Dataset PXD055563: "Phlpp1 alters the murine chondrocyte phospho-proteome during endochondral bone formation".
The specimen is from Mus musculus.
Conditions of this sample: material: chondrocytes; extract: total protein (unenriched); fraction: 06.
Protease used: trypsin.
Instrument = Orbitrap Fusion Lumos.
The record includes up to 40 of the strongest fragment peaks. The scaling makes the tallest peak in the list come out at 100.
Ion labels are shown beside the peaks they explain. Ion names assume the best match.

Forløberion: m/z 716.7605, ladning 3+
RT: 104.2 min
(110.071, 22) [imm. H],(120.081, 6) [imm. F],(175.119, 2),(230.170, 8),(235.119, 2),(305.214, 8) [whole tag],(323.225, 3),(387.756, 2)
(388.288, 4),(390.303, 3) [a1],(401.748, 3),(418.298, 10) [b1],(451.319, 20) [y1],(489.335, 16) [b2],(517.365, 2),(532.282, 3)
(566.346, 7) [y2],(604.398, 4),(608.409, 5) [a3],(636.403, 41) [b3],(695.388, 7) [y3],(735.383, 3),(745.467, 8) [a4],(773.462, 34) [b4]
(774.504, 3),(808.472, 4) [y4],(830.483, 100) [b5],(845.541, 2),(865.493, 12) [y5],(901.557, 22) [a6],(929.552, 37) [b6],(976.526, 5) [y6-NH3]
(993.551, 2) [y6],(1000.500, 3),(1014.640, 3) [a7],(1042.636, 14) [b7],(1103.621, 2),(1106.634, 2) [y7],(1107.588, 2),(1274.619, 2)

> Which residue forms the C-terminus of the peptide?
Lysine, i.e. K.

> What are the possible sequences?
  [TMTpro]-LAFHGVLLQGLEDK[TMTpro] (confidence 99%)

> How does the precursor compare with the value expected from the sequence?
The mass error is -0.1 ppm, as the calculated m/z is 716.7606.

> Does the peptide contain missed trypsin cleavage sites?
Count: 0.

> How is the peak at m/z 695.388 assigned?
Peak at m/z 695.388, assigned y3: the last 3 residues (EDK), charge 1+.

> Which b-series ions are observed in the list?
b1, b2, b3, b4, b5, b6 and b7.